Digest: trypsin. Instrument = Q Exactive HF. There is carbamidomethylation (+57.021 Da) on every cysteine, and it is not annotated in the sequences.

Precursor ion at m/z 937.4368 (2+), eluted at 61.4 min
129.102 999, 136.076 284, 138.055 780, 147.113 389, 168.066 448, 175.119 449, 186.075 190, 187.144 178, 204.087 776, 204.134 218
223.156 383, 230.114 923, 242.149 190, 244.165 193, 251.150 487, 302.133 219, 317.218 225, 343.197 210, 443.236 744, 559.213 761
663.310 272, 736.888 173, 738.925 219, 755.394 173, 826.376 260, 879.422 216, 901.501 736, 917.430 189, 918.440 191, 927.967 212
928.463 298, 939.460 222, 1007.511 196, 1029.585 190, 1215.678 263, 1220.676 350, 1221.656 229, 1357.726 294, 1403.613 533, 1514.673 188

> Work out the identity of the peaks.
147.11: y1, 244.17: y2, 663.31: y6, 826.38: y7, 939.46: y8, 1403.61: y12, 230.11: b2, 343.20: b3, 129.10: y1-H2O, 136.08: immonium Y

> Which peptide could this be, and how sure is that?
{"TQLQSDDFLYTCASPK": 0.99}